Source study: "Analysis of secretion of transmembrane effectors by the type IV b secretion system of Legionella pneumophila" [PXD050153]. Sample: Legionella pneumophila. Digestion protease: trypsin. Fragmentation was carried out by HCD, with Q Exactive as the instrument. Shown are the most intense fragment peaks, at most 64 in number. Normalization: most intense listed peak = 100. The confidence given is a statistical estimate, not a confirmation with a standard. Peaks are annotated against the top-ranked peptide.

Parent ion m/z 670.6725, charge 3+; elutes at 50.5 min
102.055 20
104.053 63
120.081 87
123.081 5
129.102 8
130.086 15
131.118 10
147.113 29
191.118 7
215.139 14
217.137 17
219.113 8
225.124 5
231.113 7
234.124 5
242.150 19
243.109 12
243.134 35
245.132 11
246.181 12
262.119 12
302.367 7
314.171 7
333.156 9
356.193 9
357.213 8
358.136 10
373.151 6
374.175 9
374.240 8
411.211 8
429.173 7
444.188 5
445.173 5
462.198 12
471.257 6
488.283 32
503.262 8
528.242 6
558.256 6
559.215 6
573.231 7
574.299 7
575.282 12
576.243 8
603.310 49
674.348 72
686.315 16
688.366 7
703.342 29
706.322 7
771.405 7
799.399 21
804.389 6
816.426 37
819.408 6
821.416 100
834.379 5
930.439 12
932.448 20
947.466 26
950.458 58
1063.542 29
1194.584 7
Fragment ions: [(147.113, "y1"), (246.181, "y2"), (374.240, "y3"), (488.283, "y4"), (603.310, "y5"), (674.348, "y6"), (821.416, "y7"), (411.211, "y7 2+"), (950.458, "y8"), (1063.542, "y9"), (1194.584, "y10"), (242.150, "b2"), (356.193, "b3"), (503.262, "b4"), (574.299, "b5"), (703.342, "b6"), (816.426, "b7"), (947.466, "b8"), (129.102, "y1-H2O"), (130.086, "y1-NH3"), (357.213, "y3-NH3"), (471.257, "y4-NH3"), (804.389, "y7-NH3"), (932.448, "y8-H2O"), (225.124, "b2-NH3"), (686.315, "b6-NH3"), (799.399, "b7-NH3"), (930.439, "b8-NH3"), (191.118, "int. FA-CO"), (215.139, "int. EL-CO"), (217.137, "int. LM-CO"), (219.113, "int. FA"), (234.124, "int. NF-CO"), (243.109, "int. QN"), (243.134, "int. EL"), (245.132, "int. LM"), (262.119, "int. NF"), (314.171, "int. AEL"), (333.156, "int. NFA"), (358.136, "int. DNQ"), (374.175, "int. ELM"), (429.173, "int. ADNQ"), (462.198, "int. NFAE"), (102.055, "E immonium"), (104.053, "M immonium"), (120.081, "F immonium")]
Peptide candidates:
* LQNFAELMLEFADNQVK (confidence 0.99)
Modified residues: none; Formula: C90H140N22O28S; Monoisotopic mass: 2008.9928 Da; Precursor mass error: +1.4 ppm; Backbone bonds with an ion: 15 of 16; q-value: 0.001